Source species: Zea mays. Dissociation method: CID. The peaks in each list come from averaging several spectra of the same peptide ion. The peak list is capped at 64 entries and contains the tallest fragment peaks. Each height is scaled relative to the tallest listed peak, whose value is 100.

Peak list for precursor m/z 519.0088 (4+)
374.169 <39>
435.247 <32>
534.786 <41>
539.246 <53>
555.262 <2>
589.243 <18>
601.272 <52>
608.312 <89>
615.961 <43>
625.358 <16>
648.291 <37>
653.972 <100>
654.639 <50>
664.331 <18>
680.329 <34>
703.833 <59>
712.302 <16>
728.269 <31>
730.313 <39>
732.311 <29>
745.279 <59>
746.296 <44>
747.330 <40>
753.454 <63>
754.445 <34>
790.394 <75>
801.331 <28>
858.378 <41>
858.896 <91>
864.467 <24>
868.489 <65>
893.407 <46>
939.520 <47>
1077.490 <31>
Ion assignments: [(625.36, "y5"), (753.45, "y6 +K"), (868.49, "y7 +D"), (939.52, "y8 +A"), (534.79, "y9++ +E"), (608.31, "y10++ +F"), (858.90, "y14++"), (653.97, "y16+++ +DK"), (601.27, "b5"), (730.31, "b6 +E"), (858.38, "b7 +Q"), (712.30, "b6-H2O"), (754.45, "y6 13C")]
Top candidate: IDKEDEQFEADKEHVIK (firm)
PTMs: none
Molecular formula: C90H141N23O33
Calculated mass: 2072.0062 Da
Share of listed intensity explained: 47%
Backbone bonds with an ion: 10 of 16